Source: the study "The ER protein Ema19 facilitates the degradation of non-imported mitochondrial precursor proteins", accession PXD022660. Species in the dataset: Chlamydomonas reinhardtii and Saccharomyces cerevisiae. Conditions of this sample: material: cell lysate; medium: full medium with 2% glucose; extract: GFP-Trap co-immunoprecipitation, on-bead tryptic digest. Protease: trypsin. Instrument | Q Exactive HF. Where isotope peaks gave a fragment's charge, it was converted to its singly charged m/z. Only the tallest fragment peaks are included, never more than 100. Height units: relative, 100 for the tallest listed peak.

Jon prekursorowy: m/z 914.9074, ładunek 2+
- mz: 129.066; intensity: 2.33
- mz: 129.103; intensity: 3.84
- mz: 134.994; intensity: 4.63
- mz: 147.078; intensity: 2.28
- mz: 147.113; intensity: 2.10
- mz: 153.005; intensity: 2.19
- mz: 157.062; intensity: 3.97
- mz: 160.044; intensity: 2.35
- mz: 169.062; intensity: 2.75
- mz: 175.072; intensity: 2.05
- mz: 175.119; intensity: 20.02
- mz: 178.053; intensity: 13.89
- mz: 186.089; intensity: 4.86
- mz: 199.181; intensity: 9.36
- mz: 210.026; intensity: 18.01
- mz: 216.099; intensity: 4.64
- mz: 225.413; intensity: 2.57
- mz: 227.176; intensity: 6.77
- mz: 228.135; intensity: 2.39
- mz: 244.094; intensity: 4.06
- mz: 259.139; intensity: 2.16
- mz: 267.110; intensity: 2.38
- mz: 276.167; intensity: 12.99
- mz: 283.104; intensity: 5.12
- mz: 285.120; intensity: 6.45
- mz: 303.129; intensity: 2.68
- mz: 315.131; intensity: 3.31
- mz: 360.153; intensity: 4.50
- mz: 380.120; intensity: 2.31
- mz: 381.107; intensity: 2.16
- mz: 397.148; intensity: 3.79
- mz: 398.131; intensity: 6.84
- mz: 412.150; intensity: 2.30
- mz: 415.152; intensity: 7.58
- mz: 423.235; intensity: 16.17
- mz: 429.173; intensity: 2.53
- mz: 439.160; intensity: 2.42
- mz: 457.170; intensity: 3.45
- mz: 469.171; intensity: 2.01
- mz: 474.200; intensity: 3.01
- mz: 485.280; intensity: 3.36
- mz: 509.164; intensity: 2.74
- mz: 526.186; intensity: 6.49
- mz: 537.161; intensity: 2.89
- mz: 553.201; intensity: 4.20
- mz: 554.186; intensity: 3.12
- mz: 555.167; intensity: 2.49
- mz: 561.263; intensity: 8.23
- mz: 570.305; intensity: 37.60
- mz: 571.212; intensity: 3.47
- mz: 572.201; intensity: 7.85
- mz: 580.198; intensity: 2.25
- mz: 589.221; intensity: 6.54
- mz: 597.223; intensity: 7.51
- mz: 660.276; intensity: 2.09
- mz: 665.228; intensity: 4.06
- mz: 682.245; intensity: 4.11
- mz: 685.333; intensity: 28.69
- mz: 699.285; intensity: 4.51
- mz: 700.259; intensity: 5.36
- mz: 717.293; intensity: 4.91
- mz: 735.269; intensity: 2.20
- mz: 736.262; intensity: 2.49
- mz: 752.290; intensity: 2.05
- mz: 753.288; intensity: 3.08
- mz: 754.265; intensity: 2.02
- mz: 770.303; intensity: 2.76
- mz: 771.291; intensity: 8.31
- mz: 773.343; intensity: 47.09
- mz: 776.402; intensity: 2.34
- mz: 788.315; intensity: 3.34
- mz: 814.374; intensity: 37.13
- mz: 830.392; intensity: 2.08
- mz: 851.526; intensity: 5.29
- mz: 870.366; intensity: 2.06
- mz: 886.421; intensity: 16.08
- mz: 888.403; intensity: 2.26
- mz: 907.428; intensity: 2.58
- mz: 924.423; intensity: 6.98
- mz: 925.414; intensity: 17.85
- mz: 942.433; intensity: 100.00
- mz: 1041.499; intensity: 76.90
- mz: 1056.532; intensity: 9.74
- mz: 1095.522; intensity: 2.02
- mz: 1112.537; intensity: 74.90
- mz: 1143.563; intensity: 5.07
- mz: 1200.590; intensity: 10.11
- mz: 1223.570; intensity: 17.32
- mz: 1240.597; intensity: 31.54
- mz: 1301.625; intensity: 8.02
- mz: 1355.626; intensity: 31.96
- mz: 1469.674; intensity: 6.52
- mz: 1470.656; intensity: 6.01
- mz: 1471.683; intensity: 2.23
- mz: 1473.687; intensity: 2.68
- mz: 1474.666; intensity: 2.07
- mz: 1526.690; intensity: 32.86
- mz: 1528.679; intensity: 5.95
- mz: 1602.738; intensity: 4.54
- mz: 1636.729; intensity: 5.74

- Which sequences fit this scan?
  SSQGNDQAVQEDFFTR (prob. 99%)

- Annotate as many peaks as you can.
  a2 (147.078) | b2-18 (157.062) | b2 (175.072) | y1 (175.119) | internal-QG (186.089) | internal-SQ (216.099) | internal-VQ (228.135) | internal-DQ (244.094) | y2-17 (259.139) | y2 (276.167) | b3-18 (285.120) | b3 (303.129) | internal-DQA (315.131) | b4 (360.153) | y3 (423.235) | internal-NDQA (429.173) | b5-17 (457.170) | b5 (474.200) | y4 (570.305) | b6-18 (571.212) | b6-17 (572.201) | b6 (589.221) | y5 (685.333) | b7-17 (700.259) | b8-18 (770.303) | b8-17 (771.291) | b8 (788.315) | y6 (814.374) | b9-17 (870.366) | y7-18 (924.423) | y7-17 (925.414) | y7 (942.433) | y8 (1041.499) | y9-17 (1095.522) | y9 (1112.537) | y10-17 (1223.570) | y10 (1240.597) | y11 (1355.626) | y12 (1469.674) | y13 (1526.690) | y14-18 (1636.729)